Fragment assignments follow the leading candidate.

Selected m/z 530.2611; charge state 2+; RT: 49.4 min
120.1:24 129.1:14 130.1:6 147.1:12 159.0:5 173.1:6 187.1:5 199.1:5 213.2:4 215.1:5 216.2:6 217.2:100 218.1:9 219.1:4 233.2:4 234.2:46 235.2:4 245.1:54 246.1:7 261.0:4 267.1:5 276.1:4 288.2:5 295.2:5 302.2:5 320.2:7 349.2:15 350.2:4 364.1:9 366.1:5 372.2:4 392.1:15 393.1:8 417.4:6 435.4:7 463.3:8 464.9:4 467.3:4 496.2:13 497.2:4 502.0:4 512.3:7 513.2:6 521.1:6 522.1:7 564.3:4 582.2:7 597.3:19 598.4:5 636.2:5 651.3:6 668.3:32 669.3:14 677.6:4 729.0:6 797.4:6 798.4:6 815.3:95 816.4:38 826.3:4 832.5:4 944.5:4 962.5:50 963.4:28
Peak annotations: [(147.1, "y1 +K"), (234.2, "y2 +S"), (349.2, "y3 +D"), (496.2, "y4 +F"), (597.3, "y5 +T"), (668.3, "y6 +A"), (815.3, "y7 +F"), (962.5, "y8 +F"), (245.1, "b2 +PF"), (392.1, "b3 +F"), (463.3, "b4 +A"), (564.3, "b5 +T"), (826.3, "b7 +FD"), (129.1, "y1-H2O"), (216.2, "y2-H2O"), (651.3, "y6-NH3"), (797.4, "y7-H2O"), (944.5, "y8-H2O"), (217.2, "a2"), (364.1, "a3"), (120.1, "imm. F"), (350.2, "y3 M+1"), (497.2, "y4 M+1"), (598.4, "y5 M+1"), (669.3, "y6 M+1"), (816.4, "y7 M+1"), (963.4, "y8 M+1")]
Leading candidate: PFFATFDSK, 99%
Modifications: none
Elemental formula: C52H70N10O14
Error: +0.3 ppm
Cleavages seen: 8 of 8
Source protein: Calsequestrin-1 (CASQ1, P31415)
Protein positions: 209-217
Taxon: Homo sapiens
Termini: one end was not made by the enzyme
Residues whose order the peaks leave open: none

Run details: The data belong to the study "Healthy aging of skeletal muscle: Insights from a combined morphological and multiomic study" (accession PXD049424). The analysed material came from Homo sapiens. Sample conditions: material: skeletal muscle biopsy; clinical group: healthy (no neuromuscular disorder); extract: whole tissue protein lysate, tryptic digest. Protease for the digest: trypsin. The measurements used Orbitrap Fusion Lumos as the mass spectrometer and HCD for fragmentation. The fragment scans are low resolution (about ±0.5 m/z).